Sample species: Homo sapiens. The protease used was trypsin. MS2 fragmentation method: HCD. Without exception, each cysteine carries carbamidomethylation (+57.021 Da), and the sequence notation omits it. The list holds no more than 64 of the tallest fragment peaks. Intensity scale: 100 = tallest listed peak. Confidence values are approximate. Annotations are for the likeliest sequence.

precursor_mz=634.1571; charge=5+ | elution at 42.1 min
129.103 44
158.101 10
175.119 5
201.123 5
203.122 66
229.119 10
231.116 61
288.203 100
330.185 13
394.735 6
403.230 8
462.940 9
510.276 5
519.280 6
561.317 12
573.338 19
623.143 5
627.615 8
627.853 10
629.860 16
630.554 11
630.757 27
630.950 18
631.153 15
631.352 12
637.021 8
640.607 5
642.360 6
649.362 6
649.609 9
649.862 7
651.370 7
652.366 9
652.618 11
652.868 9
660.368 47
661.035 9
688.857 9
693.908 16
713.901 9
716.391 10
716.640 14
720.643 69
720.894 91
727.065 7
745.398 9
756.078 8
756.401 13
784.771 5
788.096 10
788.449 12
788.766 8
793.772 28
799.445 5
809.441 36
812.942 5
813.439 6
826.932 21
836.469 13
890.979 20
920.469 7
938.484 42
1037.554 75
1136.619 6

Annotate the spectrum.
y1 (175.119); y2 (288.203); y3 (403.230); y5 (573.338); y6 (660.368); y7(2+) (394.735); y12(2+) (629.860); y13(2+) (693.908); y13(3+) (462.940); b4 (561.317); b11(2+) (688.857); b12(2+) (745.398); b13(2+) (826.932); b14(2+) (890.979); b15(3+) (637.021); b18(3+) (727.065); b19(3+) (756.078); b20(3+) (793.772); b21(3+) (836.469); y6-H2O (642.360); parent-H2O(5+) (630.554); parent-NH3(5+) (630.757)

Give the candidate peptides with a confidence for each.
{"KRFEPGTQRFELYKKAQASLKSGLDLR": "confident"}

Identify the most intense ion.
m/z 288.203 = y2; the last 2 residues (LR), charge 1+.

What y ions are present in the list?
y1, y2, y3, y5, y6, y7, y12 and y13.